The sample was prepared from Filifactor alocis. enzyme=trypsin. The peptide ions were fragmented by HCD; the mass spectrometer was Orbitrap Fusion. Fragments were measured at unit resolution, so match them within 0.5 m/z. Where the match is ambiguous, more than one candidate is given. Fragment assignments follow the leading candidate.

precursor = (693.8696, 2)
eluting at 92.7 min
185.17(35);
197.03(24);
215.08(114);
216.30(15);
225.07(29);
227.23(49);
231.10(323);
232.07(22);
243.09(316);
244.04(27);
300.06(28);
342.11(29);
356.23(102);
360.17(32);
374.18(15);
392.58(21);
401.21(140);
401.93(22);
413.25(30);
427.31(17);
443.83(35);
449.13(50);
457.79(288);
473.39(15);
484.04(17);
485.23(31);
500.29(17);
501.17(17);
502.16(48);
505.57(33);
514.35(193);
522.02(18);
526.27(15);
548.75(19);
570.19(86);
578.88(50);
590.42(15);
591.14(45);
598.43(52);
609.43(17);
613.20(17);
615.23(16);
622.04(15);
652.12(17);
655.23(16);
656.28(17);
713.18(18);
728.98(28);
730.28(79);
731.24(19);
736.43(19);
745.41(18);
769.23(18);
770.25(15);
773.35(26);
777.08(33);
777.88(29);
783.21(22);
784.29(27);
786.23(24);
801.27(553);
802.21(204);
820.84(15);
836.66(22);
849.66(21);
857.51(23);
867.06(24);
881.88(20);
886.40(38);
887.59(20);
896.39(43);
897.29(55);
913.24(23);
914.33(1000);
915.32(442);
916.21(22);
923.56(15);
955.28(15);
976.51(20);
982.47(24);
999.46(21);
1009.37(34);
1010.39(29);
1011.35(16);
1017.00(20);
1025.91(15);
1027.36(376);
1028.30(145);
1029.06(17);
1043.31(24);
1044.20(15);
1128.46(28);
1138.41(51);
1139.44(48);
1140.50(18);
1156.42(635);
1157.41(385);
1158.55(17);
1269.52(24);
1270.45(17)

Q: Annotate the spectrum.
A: y2+ 231.10 | y3+ 360.17 | b5+ 502.16 | b7+ 730.28 | b8+ 801.27 | b8++ 401.21 | b9+ 914.33 | b9++ 457.79 | b10+ 1027.36 | b10++ 514.35 | b11+ 1156.42 | b12+ 1269.52 | y3-H2O+ 342.11 | b5-NH3+ 485.23 | b8-H2O+ 783.21 | b8-NH3+ 784.29 | b9-H2O+ 896.39 | b9-NH3+ 897.29 | b10-H2O+ 1009.37 | b11-H2O+ 1138.41 | a9+ 886.40 | a10+ 999.46 | a11+ 1128.46 | b11-NH3++ or b11-H2O++ 570.19 | b7+ isotope 731.24 | b8+ isotope 802.21 | b9+ isotope 915.32 | b10+ isotope 1028.30 | b11+ isotope 1157.41 | b12+ isotope 1270.45

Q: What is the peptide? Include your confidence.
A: KGDNSPMAIIELV
Confidence: 98%